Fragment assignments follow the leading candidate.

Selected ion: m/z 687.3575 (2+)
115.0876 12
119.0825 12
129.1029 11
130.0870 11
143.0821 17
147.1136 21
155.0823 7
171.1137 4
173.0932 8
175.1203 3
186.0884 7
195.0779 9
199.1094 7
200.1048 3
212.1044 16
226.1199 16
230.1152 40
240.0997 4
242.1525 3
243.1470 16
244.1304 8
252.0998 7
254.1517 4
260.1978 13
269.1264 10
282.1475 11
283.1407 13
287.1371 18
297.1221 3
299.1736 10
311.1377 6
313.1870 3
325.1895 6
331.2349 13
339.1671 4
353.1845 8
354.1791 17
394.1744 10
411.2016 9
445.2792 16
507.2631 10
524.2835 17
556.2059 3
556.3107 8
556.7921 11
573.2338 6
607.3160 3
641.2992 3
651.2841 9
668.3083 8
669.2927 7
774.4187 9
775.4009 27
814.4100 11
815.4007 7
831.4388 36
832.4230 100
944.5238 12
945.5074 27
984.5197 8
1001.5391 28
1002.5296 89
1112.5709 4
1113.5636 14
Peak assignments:
832.4230  y(8)+
1002.5296  y(10)+
230.1152  TQ internal
945.5074  y(9)+
775.4009  y(7)+
147.1136  y(1)+
287.1371  TQG internal
143.0821  b(2)+
354.1791  b(4)-H2O+
524.2835  b(6)-H2O+
212.1044  TQ-H2O internal
226.1199  b(3)-H2O+
445.2792  y(4)+
1113.5636  y(11)-NH3+
260.1978  y(2)+
331.2349  y(3)+
115.0876  a(2)+
556.7921  y(11)-H2O++
814.4100  y(8)-H2O+
129.1029  y(1)-H2O+
130.0870  y(1)-NH3+
269.1264  TQG-H2O internal
299.1736  QGL internal
411.2016  b(5)-H2O+
556.3107  y(5)-NH3+
173.0932  AT internal
984.5197  y(10)-H2O+
244.1304  b(3)+
186.0884  QG internal
155.0823  AT-H2O internal
815.4007  y(8)-NH3+
171.1137  GL internal
1112.5709  y(11)-H2O+
607.3160  y(12)-H2O++
Peptide: AATQGLGSN[Deamidated]QNALK
ID confidence: 65%
Could also be: AATQGLGSNQ[Deamidated]NALK, probability 35%
Source protein: Calpain-8 (CAPN8, A6NHC0); Protein positions: 13-26; Taxon: Homo sapiens; Neutral mass: 1372.700 Da

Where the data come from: Species: Homo sapiens. Proteolysis: trypsin. Fragment ions were generated by HCD.